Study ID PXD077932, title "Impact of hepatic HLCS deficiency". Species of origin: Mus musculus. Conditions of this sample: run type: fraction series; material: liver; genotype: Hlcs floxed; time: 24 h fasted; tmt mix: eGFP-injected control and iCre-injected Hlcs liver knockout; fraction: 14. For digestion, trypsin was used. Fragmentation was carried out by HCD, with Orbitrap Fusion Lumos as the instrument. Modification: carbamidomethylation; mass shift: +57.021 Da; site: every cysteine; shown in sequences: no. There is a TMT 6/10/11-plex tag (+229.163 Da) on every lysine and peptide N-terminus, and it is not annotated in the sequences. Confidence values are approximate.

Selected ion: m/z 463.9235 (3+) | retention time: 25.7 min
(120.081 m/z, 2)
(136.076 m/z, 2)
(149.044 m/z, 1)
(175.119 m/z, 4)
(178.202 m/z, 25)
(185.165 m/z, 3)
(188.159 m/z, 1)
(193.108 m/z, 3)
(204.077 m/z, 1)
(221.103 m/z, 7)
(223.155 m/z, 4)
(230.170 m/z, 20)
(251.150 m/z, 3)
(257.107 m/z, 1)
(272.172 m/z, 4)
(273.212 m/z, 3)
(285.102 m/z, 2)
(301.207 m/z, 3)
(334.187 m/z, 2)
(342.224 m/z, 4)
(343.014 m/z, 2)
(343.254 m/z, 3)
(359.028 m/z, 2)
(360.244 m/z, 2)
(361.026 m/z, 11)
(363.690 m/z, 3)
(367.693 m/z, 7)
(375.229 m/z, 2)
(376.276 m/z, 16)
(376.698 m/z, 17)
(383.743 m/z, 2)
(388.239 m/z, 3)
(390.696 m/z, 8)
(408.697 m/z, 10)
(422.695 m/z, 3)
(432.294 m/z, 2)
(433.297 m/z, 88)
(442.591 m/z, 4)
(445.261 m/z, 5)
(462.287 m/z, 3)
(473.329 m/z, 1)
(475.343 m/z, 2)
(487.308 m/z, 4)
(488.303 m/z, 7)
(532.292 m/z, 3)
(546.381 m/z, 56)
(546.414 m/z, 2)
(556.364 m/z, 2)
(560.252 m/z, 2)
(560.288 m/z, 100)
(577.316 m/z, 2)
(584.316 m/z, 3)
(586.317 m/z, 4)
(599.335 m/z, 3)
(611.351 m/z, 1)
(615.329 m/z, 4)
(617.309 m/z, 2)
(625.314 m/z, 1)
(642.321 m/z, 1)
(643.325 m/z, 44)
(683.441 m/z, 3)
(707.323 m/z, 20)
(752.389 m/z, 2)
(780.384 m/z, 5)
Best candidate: ASGDM(+15.99)HLGK (confidence 0.99)
Modifications: oxidation on M5 | Molecular formula: C53[13C]8H102N14[15N]2O18S | Precursor error: -0.1 ppm | Matched intensity: 70% | Cleavages seen: 8 of 8 | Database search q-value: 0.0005 | Measured neutral mass: 1388.749 Da | Order not shown by the fragments: none
Matched peaks: 560.288 = b4 | 433.297 = y2 | 546.381 = y3 | 643.325 = b5-CH4SO | 230.170 = whole tag | 707.323 = b5 | 376.276 = y1 | 780.384 = b6-CH4SO | 445.261 = b3 | 223.155 = internal-HL-CO | 342.224 = y4++ | 442.591 = precursor-CH4SO+++ | 301.207 = b1 | 683.441 = y4 | 388.239 = b2 | 422.695 = b6++ | 251.150 = internal-HL | 532.292 = a4 | 273.212 = a1 | 285.102 = internal-M(+15.99)H | 360.244 = a2 | 257.107 = internal-M(+15.99)H-CO